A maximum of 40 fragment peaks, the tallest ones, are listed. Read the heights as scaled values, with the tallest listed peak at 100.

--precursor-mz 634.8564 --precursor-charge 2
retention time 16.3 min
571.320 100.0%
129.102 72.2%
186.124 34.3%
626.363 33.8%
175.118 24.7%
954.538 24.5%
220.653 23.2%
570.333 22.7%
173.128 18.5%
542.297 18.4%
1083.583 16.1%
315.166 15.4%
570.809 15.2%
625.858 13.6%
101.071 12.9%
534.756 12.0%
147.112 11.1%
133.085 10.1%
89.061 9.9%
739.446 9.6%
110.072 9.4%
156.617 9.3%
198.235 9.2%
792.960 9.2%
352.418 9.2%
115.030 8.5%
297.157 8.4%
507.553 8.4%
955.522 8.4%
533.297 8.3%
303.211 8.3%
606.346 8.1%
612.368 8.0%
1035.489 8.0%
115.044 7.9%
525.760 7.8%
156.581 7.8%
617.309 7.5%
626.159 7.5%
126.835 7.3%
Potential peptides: {"GKEGSALSHVRK": 0.99}
Modified residues: none
Chemical formula: C53H93N19O17
Monoisotopic mass: 1267.6997 Da
Mass error: -1.1 ppm
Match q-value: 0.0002
Neutral mass: 1267.698 Da
Order taken from the database: G4-A6, S8-V10
Interpreted peaks:
571.320 100.0% (unassigned)
129.102 72.2% (y1-H2O)
186.124 34.3% (b2)
626.363 33.8% (y5)
175.118 24.7% (unassigned)
954.538 24.5% (y9)
220.653 23.2% (unassigned)
570.333 22.7% (unassigned)
173.128 18.5% (unassigned)
542.297 18.4% (y10++)
1083.583 16.1% (y10)
315.166 15.4% (b3)
570.809 15.2% (unassigned)
625.858 13.6% (precursor-H2O++)
101.071 12.9% (unassigned)
534.756 12.0% (unassigned)
147.112 11.1% (y1)
133.085 10.1% (unassigned)
89.061 9.9% (unassigned)
739.446 9.6% (y6)
110.072 9.4% (immonium H)
156.617 9.3% (unassigned)
198.235 9.2% (unassigned)
792.960 9.2% (unassigned)
352.418 9.2% (unassigned)
115.030 8.5% (unassigned)
297.157 8.4% (b3-H2O)
507.553 8.4% (unassigned)
955.522 8.4% (unassigned)
533.297 8.3% (y10-H2O++)
303.211 8.3% (y2)
606.346 8.1% (y11++)
612.368 8.0% (unassigned)
1035.489 8.0% (unassigned)
115.044 7.9% (unassigned)
525.760 7.8% (unassigned)
156.581 7.8% (unassigned)
617.309 7.5% (unassigned)
626.159 7.5% (unassigned)
126.835 7.3% (unassigned)

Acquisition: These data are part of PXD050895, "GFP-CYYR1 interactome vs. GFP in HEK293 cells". Material from Homo sapiens was analysed. The sample: strain: HEK293; material: cell lysate; extract: GFP-Trap affinity pull-down. The protein sample was treated with trypsin for digestion. These are HCD spectra acquired on Q Exactive HF-X.